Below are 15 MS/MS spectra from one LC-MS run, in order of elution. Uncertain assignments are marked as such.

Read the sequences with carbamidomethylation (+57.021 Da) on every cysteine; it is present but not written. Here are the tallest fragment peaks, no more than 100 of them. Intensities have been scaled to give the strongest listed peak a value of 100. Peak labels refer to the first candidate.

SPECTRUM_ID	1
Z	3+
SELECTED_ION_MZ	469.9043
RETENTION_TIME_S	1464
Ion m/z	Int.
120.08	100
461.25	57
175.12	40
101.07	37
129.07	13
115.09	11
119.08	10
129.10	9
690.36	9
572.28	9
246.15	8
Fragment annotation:
- imm. Q, 101.07
- imm. F, 120.08
- a2+, 129.10
- y1+, 175.12
- y2+, 246.15
- y5+, 461.25
- y6-NH3+, 572.28
- y7+, 690.36
Shortlist:
1) VGQQSAFTQGSAAR (prob. 90%)
Formula: C58H94N20O21 | Monoisotopic mass: 1406.6902 Da | Mass error: +0.6 ppm | Cleavages seen: 4 of 13 | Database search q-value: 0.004

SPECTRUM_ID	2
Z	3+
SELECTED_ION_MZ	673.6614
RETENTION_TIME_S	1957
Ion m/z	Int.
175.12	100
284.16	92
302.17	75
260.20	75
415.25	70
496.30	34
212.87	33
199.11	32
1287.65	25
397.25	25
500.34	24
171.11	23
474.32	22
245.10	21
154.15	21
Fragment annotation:
- a2+, 171.11
- y1+, 175.12
- b2+, 199.11
- y4+, 496.30
- y11+, 1287.65
Shortlist:
1) TPM[+15.9949]TDGLPSEQNHVALHR (prob. 60%)

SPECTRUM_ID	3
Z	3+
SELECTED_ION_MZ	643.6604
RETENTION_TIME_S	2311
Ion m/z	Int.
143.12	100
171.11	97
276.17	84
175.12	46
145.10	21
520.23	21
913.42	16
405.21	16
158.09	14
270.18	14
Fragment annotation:
- a2+, 143.12
- y1-NH3+, 158.09
- b2+, 171.11
- y1+, 175.12
- b3+, 270.18
- y2+, 276.17
- y3+, 405.21
- y4+, 520.23
Shortlist:
1) AVVAATATGAPDRIDDETR (prob. 90%)
Formula: C79H133N25O31 | Monoisotopic mass: 1927.9599 Da | Mass error: -0.3 ppm | Cleavages seen: 6 of 18 | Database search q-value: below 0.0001

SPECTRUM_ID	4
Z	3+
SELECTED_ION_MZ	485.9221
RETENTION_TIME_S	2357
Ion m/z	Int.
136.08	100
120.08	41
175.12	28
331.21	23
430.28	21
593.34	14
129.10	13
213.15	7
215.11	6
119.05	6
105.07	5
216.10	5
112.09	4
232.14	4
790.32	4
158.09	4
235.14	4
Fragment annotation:
- imm. R-NH3, 112.09
- imm. Y, 136.08
- y1-NH3+, 158.09
- y1+, 175.12
- y2-NH3+, 215.11
- b2+, 216.10
- y2+, 232.14
- y3+, 331.21
- y4+, 430.28
- y5+, 593.34
Shortlist:
1) SQGKEVAYYVVGR (prob. 90%)
Formula: C65H102N18O20 | Monoisotopic mass: 1454.7518 Da | Mass error: -5.0 ppm | Cleavages seen: 6 of 12 | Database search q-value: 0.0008

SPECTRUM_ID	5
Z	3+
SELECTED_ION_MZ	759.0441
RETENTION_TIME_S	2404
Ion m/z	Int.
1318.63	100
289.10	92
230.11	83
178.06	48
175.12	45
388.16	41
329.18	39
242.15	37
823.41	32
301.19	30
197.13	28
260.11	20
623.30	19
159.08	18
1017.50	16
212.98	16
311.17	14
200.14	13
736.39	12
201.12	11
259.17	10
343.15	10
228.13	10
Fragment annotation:
- y1+, 175.12
- GAV internal, 228.13
- TGA internal, 230.11
- b3+, 242.15
- QVT-H2O internal, 311.17
- QVT internal, 329.18
- VCQ internal, 388.16
- y5+, 623.30
- y6+, 736.39
- y7+, 823.41
- y9+, 1017.50
- y12+, 1318.63
Shortlist:
1) AAVCQVTGAVPGFGHSISHSHR (prob. 90%)
Formula: C97H151N33O29S | Monoisotopic mass: 2274.1076 Da | Mass error: +1.3 ppm | Cleavages seen: 7 of 21 | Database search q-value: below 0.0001

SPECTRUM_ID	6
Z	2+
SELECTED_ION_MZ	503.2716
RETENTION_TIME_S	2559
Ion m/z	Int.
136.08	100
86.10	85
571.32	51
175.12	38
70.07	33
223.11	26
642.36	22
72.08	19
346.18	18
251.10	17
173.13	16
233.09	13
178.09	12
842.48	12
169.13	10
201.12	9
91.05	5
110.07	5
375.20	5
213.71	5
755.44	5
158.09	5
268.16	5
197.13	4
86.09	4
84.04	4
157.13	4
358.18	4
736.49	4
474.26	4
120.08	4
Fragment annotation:
- imm. P, 70.07
- imm. V, 72.08
- imm. E-H2O, 84.04
- imm. L/I, 86.10
- imm. Y, 136.08
- y1-NH3+, 158.09
- PV-CO internal, 169.13
- SL-CO internal, 173.13
- y1+, 175.12
- PV internal, 197.13
- SL internal, 201.12
- a2+, 223.11
- b2-H2O+, 233.09
- b2+, 251.10
- APV internal, 268.16
- b3-H2O+, 346.18
- y3-NH3+, 358.18
- y3+, 375.20
- y4+, 474.26
- y5+, 571.32
- y6+, 642.36
- y7+, 755.44
- y8+, 842.48
Shortlist:
1) YSLAPVAER (prob. 99%)
Formula: C45H72N12O14 | Monoisotopic mass: 1004.5291 Da | Mass error: -0.4 ppm | Cleavages seen: 7 of 8 | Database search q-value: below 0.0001

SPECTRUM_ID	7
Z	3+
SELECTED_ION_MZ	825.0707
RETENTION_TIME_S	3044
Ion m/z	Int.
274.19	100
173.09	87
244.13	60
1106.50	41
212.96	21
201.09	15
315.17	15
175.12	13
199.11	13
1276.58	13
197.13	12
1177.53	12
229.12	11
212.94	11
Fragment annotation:
- b2+, 173.09
- y1+, 175.12
- PV internal, 197.13
- TP internal, 199.11
- AE internal, 201.09
- EV internal, 229.12
- b3+, 244.13
- y2+, 274.19
- b4+, 315.17
- y10+, 1106.50
- y11+, 1177.53
- y12+, 1276.58
Shortlist:
1) TAAAEVETPVVEVAGHEGAEHDVR (prob. 90%)
Formula: C104H165N31O39 | Monoisotopic mass: 2472.1881 Da | Mass error: +0.9 ppm | Cleavages seen: 8 of 23 | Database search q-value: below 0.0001

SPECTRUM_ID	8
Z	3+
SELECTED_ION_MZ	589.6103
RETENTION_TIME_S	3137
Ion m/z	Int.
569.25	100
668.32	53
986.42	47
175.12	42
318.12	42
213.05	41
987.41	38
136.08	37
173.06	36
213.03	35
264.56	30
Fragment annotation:
- imm. Y, 136.08
- b2+, 173.06
- y1+, 175.12
- y2-NH3+, 318.12
- y4+, 569.25
- y5+, 668.32
- b10+, 986.42
Shortlist:
1) DGAGLRDGDEIVAYCR (prob. 90%)
Formula: C72H115N23O27S | Monoisotopic mass: 1765.8053 Da | Mass error: +2.1 ppm | Cleavages seen: 5 of 15 | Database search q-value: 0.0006

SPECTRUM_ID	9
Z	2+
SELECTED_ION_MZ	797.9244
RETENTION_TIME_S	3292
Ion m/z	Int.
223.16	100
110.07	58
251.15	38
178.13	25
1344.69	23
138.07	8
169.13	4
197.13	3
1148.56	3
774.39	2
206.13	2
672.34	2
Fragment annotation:
- imm. H, 110.07
- PV-CO internal, 169.13
- PV internal, 197.13
- a2+, 223.16
- b2+, 251.15
- y6+, 672.34
- y10+, 1148.56
- y12+, 1344.69
Shortlist:
1) HIPVFVTETMVGHK (prob. 60%)

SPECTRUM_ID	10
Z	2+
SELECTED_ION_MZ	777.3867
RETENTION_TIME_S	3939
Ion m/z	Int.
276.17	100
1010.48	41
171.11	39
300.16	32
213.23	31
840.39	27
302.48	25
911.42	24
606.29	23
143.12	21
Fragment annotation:
- a2+, 143.12
- b2+, 171.11
- y2+, 276.17
- b3+, 300.16
- y6+, 606.29
- y8+, 840.39
- y9+, 911.42
- y10+, 1010.48
Shortlist:
1) VAELMVAYAGGTDTR (prob. 99%)
Formula: C66H108N18O23S | Monoisotopic mass: 1552.7555 Da | Mass error: +2.1 ppm | Cleavages seen: 7 of 14 | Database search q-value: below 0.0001

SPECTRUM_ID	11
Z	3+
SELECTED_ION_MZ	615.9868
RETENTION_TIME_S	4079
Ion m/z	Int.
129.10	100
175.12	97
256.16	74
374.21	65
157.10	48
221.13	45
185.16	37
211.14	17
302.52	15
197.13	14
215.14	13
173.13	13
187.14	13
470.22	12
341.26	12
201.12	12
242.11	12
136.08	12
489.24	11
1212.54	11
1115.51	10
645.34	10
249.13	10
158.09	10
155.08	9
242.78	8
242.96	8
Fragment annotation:
- a2+, 129.10
- PG internal, 155.08
- b2+, 157.10
- y1-NH3+, 158.09
- SL-CO internal, 173.13
- y1+, 175.12
- IT-CO internal, 187.14
- IT-H2O internal, 197.13
- SL internal, 201.12
- IT internal, 215.14
- TF-CO internal, 221.13
- PGS internal, 242.11
- TF internal, 249.13
- b3+, 256.16
- y3+, 374.21
- PGSLD internal, 470.22
- y4+, 489.24
- y5+, 645.34
- y10-NH3+, 1115.51
Shortlist:
1) VGVITFPGSLDDRDAQR (prob. 90%)
Formula: C79H128N24O27 | Monoisotopic mass: 1844.9381 Da | Mass error: +0.3 ppm | Cleavages seen: 6 of 16 | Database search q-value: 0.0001

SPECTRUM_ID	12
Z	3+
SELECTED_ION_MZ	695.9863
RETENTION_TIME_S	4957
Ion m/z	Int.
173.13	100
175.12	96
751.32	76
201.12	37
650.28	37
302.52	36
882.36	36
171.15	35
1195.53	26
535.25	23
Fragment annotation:
- y1+, 175.12
- y5+, 535.25
- y6+, 650.28
- y7+, 751.32
- y8+, 882.36
- y11+, 1195.53
Shortlist:
1) GTFADANTIDVVMTDGSSER (prob. 90%)
Formula: C85H136N24O35S | Monoisotopic mass: 2084.9321 Da | Mass error: +2.4 ppm | Cleavages seen: 6 of 19 | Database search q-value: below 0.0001

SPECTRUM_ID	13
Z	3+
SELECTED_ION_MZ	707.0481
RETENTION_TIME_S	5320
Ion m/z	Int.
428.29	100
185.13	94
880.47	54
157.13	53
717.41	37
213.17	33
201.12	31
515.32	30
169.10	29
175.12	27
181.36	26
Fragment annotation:
- a2+, 157.13
- PA internal, 169.10
- b2+, 185.13
- TV internal, 201.12
- y4+, 428.29
- y5+, 515.32
- y7+, 717.41
- y8+, 880.47
Shortlist:
1) ALVDNTVQVADIYTTSPALK (prob. 90%)
Formula: C94H155N23O32 | Monoisotopic mass: 2118.1208 Da | Mass error: +0.8 ppm | Cleavages seen: 5 of 19 | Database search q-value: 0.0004

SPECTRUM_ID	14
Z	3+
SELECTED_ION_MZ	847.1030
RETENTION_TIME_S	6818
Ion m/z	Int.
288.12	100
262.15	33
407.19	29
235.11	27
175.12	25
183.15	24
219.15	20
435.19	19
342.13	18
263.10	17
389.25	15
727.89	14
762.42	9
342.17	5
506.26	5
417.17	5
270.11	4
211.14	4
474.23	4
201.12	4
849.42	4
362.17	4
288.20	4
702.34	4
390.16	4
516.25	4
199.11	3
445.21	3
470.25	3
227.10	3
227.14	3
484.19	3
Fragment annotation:
- y1+, 175.12
- PL-CO internal, 183.15
- PE-CO internal, 199.11
- PL internal, 211.14
- PE internal, 227.10
- DF-CO internal, 235.11
- DF internal, 263.10
- b3-H2O+, 270.11
- b3+, 288.12
- y2+, 288.20
- PED internal, 342.13
- DFV internal, 362.17
- y3+, 389.25
- a4+, 407.19
- b4-H2O+, 417.17
- b4+, 435.19
- b5-H2O+, 516.25
- y13++, 727.89
- y6+, 762.42
Shortlist:
1) TADFVPLPEDPAGPVRDMIETLR (prob. 90%)
Formula: C112H179N29O36S | Monoisotopic mass: 2538.2788 Da | Mass error: +3.3 ppm | Cleavages seen: 7 of 22 | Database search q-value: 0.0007

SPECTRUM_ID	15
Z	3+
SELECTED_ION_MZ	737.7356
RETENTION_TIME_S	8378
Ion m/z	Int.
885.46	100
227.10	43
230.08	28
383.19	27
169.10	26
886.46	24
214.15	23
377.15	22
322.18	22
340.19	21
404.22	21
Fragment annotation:
- PA internal, 169.10
- PE internal, 227.10
- b2+, 230.08
- IPE-H2O internal, 322.18
- IPE internal, 340.19
- b3+, 377.15
- PAVD internal, 383.19
- y4+, 404.22
- y9+, 885.46
Shortlist:
1) NDFASIPELILLPAVDVAEGK (prob. 60%)

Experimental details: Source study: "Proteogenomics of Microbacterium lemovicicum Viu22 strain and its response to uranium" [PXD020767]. The sample under study is from Microbacterium sp. LEw-1055. Shotgun proteomics of the bacterium Microbacterium lemovicicum Viu22 exposed to 10 µM uranyl nitrate versus an untreated control, sampled at 30 min, 4 h and 24 h. Proteins were identified against a database derived from the strain's complete genome. The protease here was trypsin. Tandem mass spectra were obtained on Q Exactive HF.